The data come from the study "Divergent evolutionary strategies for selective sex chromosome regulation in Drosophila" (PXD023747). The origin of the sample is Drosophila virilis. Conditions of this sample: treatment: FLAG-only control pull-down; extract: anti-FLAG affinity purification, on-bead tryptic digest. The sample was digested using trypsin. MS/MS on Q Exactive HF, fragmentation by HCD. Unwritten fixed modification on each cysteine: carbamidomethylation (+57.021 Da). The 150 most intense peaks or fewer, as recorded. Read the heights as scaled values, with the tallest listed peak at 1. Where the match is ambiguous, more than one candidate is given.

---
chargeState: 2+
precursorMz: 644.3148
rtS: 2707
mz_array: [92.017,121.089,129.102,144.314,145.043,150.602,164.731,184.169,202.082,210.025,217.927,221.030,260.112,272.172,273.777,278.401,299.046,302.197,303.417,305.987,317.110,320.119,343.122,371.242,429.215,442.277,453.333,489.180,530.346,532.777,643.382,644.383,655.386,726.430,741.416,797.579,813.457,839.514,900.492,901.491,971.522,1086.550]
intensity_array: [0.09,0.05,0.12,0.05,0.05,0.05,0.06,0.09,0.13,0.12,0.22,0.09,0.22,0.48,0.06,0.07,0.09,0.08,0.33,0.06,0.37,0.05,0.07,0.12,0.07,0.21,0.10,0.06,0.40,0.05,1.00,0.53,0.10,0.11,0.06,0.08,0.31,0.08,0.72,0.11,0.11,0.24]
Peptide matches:
  SNDASSANVAVPR - good, 90%
PTMs: none
Elemental formula: C51H86N18O21
Backbone bonds with an ion: 9 of 12
Protein: [histone H3]-trimethyl-L-lysine(4) demethylase (Dvir\GJ12537, B4LR76)
Protein positions: 1601-1613
Precursor neutral mass: 1286.615 Da
Order taken from the database: S1-N2, N8-V9, P12-R13
Marked peaks: b2 (202.082), y2 (272.172), b3 (317.110), y3 (371.242), y4 (442.277), y6 (655.386), y7 (726.430), y8 (813.457), y9 (900.492), y9 13C (901.491), y10 (971.522), y11 (1086.550)